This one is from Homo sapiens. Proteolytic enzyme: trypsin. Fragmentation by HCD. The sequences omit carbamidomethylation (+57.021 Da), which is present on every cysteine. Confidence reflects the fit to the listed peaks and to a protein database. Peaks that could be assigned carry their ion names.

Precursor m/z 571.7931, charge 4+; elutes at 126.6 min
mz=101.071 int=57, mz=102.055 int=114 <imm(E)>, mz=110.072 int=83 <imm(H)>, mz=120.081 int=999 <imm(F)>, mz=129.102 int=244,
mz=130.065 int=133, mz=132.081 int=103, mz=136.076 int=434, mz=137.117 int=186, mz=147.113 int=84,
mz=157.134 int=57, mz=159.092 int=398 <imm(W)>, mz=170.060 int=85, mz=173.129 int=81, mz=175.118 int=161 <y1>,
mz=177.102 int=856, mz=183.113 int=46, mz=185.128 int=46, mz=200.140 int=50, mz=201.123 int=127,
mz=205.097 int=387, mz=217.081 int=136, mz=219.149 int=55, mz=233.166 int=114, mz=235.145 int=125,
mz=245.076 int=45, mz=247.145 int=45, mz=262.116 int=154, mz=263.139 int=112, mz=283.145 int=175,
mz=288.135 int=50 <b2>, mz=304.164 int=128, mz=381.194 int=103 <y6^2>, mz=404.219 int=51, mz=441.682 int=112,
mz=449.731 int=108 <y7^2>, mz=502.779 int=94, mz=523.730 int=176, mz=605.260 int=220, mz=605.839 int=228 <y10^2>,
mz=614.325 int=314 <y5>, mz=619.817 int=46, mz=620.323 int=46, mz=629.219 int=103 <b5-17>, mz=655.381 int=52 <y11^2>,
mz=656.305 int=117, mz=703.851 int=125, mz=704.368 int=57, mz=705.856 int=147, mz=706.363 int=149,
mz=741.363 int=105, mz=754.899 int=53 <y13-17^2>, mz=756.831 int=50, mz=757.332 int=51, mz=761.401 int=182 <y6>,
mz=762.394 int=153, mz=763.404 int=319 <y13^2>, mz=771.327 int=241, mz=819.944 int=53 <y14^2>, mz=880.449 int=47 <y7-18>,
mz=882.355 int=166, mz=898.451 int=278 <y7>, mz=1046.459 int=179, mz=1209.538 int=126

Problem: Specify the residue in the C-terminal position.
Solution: R (arginine).

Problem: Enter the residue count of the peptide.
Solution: 19 residues in total.

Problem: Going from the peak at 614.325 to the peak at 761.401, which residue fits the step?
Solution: Difference 147.076, in line with phenylalanine (F) (residue mass 147.068).

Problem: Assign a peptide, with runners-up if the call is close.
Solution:
#1 WTDENIDTVALKHFPNIDR (prob. 99%)

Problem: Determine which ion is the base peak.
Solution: For m/z 120.081, the assignment is imm(F): the immonium ion of phenylalanine.

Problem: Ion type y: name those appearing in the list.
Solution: y1, y5, y6, y7, y10, y11, y13 and y14.